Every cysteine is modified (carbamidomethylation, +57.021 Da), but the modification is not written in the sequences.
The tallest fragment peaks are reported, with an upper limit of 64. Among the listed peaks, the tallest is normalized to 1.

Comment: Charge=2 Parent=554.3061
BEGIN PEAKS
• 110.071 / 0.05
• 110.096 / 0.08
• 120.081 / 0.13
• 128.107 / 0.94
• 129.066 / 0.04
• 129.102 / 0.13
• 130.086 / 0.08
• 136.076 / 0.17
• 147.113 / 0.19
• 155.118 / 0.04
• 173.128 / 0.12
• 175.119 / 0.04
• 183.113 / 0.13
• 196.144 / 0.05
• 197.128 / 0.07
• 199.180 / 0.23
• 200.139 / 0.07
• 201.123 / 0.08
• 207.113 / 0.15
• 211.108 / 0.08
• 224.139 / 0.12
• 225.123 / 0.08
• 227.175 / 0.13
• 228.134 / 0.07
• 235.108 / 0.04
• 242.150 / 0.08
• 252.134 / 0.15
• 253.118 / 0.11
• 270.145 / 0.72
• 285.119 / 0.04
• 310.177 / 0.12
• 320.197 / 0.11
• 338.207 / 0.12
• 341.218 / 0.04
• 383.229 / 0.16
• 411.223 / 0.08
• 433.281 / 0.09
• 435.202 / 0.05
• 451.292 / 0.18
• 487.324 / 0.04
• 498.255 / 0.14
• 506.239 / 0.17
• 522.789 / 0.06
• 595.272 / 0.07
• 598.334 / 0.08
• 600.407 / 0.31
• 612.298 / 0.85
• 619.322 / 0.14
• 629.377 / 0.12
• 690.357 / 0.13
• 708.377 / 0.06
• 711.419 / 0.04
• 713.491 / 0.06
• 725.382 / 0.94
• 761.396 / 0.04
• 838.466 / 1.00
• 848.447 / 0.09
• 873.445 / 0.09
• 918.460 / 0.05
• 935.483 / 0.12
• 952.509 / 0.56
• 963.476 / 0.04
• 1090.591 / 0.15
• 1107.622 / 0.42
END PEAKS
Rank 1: (ac)-LNLINSTYK [75%]; other [25%]
Observed mass: 1106.598 Da
Assignments: 838.466 is y7, 128.107 is a1, 725.382 is y6, 612.298 is y5, 270.145 is b2, 952.509 is y8, 199.180 is internal-LI-CO, 147.113 is y1, 136.076 is imm(Y), 383.229 is b3, 252.134 is b2-H2O, 498.255 is y4, 227.175 is internal-LI, 129.102 is y1-H2O, 935.483 is y8-NH3, 310.177 is y2, 253.118 is b2-NH3, 411.223 is y3, 242.150 is a2, 130.086 is y1-NH3, 200.139 is internal-NL-CO, 595.272 is y5-NH3, 228.134 is internal-NL, 341.218 is internal-NLI

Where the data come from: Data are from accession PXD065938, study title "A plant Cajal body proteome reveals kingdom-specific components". Species of origin: Nicotiana benthamiana. Sample details: material: leaf nuclear fractions and isolated Cajal bodies; extract: fluorescence-activated sorted nuclei and particles, crosslink reversed; method: label-free, Orbitrap Exploris 480, top20 HCD; pooled peak list. The peptides result from digestion with trypsin. Fragment peaks have been charge-reduced to 1+ wherever their charge could be determined.